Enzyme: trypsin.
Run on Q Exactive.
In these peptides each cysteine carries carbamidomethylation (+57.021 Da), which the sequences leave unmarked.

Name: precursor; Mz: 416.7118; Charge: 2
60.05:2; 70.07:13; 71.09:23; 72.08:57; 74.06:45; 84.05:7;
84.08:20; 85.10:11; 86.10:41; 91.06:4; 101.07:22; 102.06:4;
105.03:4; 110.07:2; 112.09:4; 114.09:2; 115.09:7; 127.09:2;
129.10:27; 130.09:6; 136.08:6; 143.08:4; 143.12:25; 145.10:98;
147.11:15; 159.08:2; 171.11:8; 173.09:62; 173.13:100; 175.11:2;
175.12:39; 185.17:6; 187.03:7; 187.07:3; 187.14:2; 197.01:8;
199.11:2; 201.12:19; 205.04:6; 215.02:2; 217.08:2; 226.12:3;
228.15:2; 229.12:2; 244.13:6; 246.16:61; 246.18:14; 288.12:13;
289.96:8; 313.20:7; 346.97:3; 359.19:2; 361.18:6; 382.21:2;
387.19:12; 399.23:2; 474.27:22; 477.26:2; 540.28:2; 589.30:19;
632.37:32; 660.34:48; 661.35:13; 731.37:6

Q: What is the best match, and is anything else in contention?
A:
1. TAADLDAR	very strong

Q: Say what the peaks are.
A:
- 175.12: y(1)
- 246.16: y(2)
- 361.18: y(3)
- 474.27: y(4)
- 589.30: y(5)
- 660.34: y(6)
- 173.09: b(2)
- 244.13: b(3)
- 228.15: y(2)-H2O
- 226.12: b(3)-H2O
- 74.06: a(1)
- 145.10: a(2)
- 115.09: internal AA-CO
- 143.08: internal AA
- 159.08: internal AD-CO
- 187.07: internal AD
- 201.12: internal DL-CO
- 229.12: internal DL
- 86.10: imm. L/I
- 112.09: imm. R-NH3

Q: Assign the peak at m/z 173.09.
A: The peak at m/z 173.09 belongs to b(2), i.e. the first 2 residues (TA), charge 1+.

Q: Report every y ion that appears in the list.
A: y1, y2, y3, y4, y5 and y6.

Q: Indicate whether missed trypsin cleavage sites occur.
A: None present.